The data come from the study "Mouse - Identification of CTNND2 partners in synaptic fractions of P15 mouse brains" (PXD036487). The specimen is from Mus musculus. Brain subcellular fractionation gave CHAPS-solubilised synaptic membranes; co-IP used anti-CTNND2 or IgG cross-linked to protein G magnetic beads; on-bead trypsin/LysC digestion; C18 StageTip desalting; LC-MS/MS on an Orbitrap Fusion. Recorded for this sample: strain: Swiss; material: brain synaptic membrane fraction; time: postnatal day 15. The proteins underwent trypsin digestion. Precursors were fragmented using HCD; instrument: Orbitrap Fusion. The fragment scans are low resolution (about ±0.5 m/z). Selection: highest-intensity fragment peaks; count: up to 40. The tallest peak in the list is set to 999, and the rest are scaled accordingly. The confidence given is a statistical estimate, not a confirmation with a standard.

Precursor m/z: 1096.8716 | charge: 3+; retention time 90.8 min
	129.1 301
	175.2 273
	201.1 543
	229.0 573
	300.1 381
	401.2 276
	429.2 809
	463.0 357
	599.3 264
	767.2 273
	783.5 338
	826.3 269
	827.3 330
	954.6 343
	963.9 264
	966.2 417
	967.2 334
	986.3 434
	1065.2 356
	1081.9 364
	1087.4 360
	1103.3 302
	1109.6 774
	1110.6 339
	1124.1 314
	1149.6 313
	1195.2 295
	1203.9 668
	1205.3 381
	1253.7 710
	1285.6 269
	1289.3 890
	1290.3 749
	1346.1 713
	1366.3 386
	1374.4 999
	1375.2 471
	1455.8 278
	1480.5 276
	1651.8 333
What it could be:
1) DLAEIGIAVGNNDVKQPEGTGMIDEEFTVAR: high
Theoretical neutral mass: 3287.5980 Da | Mass error: -1.5 ppm | Explained intensity: 54% | Bond coverage: 12 of 30 | Order taken from the database: D1-L2, G10-V14, K15-Q16, P17-I23, D24-A30
Fragment ions:
  175.2 y1
  201.1 a2
  229.0 b2
  300.1 b3
  401.2 a4
  429.2 b4
  599.3 b6
  783.5 b8
  826.3 y15 2+
  954.6 y17 2+
  966.2 y8
  1149.6 b12-H2O
  1195.2 y22-H2O 2+
  1203.9 y22 2+
  1253.7 y23 2+
  1289.3 y24 2+
  1346.1 y25 2+
  1374.4 y26 2+
  1651.8 y15